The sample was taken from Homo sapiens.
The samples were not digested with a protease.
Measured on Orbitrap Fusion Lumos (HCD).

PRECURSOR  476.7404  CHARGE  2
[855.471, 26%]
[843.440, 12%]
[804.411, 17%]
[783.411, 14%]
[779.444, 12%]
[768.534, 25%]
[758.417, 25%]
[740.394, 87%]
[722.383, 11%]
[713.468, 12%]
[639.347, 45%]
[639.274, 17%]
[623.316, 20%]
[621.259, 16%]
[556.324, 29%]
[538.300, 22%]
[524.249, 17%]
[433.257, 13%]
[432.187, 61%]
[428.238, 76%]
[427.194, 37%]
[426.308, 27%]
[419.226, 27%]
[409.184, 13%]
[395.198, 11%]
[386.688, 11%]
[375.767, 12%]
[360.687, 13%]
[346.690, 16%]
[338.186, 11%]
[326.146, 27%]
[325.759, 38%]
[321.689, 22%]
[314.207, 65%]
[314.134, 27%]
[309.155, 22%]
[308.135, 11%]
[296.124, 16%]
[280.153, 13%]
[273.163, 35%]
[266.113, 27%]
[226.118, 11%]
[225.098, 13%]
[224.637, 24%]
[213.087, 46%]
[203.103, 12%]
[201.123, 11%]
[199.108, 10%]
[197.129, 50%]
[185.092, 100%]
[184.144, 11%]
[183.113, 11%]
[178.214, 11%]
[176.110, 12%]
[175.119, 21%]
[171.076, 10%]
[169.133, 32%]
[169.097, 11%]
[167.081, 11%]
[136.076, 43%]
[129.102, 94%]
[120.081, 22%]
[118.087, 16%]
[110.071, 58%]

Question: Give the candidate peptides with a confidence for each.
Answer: DPTTSHPVV - 99%

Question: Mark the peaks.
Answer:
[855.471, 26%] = n/a
[843.440, 12%] = n/a
[804.411, 17%] = n/a
[783.411, 14%] = n/a
[779.444, 12%] = n/a
[768.534, 25%] = n/a
[758.417, 25%] = n/a
[740.394, 87%] = y7
[722.383, 11%] = y7-H2O
[713.468, 12%] = n/a
[639.347, 45%] = y6
[639.274, 17%] = b6
[623.316, 20%] = n/a
[621.259, 16%] = b6-H2O
[556.324, 29%] = n/a
[538.300, 22%] = y5
[524.249, 17%] = int(PTTSH)
[433.257, 13%] = y4-H2O
[432.187, 61%] = n/a
[428.238, 76%] = n/a
[427.194, 37%] = int(TTSH)
[426.308, 27%] = n/a
[419.226, 27%] = y8++
[409.184, 13%] = n/a
[395.198, 11%] = n/a
[386.688, 11%] = n/a
[375.767, 12%] = n/a
[360.687, 13%] = n/a
[346.690, 16%] = n/a
[338.186, 11%] = n/a
[326.146, 27%] = int(TSH)
[325.759, 38%] = n/a
[321.689, 22%] = n/a
[314.207, 65%] = y3
[314.134, 27%] = b3
[309.155, 22%] = n/a
[308.135, 11%] = int(TSH-H2O)
[296.124, 16%] = b3-H2O
[280.153, 13%] = n/a
[273.163, 35%] = n/a
[266.113, 27%] = n/a
[226.118, 11%] = n/a
[225.098, 13%] = n/a
[224.637, 24%] = n/a
[213.087, 46%] = b2
[203.103, 12%] = n/a
[201.123, 11%] = n/a
[199.108, 10%] = n/a
[197.129, 50%] = n/a
[185.092, 100%] = a2
[184.144, 11%] = n/a
[183.113, 11%] = n/a
[178.214, 11%] = n/a
[176.110, 12%] = n/a
[175.119, 21%] = n/a
[171.076, 10%] = n/a
[169.133, 32%] = n/a
[169.097, 11%] = n/a
[167.081, 11%] = n/a
[136.076, 43%] = n/a
[129.102, 94%] = n/a
[120.081, 22%] = n/a
[118.087, 16%] = y1
[110.071, 58%] = imm. H

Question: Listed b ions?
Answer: b2, b3 and b6.

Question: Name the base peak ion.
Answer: At m/z 185.092 the ion is a2, which denotes the first 2 residues (DP), charge 1+, minus CO.